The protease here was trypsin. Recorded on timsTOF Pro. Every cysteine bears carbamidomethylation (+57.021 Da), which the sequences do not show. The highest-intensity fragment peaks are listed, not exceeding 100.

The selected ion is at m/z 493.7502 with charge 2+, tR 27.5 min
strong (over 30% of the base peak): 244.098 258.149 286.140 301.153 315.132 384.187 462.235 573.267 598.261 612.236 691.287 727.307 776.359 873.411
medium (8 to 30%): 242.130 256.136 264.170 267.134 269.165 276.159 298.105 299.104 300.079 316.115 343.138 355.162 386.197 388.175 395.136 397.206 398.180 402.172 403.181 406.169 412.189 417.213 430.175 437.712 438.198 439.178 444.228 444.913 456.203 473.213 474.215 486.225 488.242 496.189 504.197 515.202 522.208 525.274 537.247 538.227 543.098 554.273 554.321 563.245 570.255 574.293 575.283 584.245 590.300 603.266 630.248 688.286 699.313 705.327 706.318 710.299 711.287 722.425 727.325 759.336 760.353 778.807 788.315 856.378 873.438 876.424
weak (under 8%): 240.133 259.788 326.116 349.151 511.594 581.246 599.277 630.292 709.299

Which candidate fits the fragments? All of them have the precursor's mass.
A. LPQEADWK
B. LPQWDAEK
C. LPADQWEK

Which one? C, LPADQWEK.

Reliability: 99%
Ion assignments: 258.15 (y(2)-H2O); 264.17 (b(3)-H2O); 276.16 (y(2)); 315.13 (int(ADQ)); 397.21 (b(4)); 430.18 (int(DQW)); 444.23 (y(3)-H2O); 462.24 (y(3)); 525.27 (b(5)); 573.27 (y(4)-NH3); 590.30 (y(4)); 688.29 (y(5)-NH3); 705.33 (y(5)); 727.31 (int(PADQWE)); 759.34 (y(6)-NH3); 776.36 (y(6)); 856.38 (y(7)-NH3); 873.41 (y(7))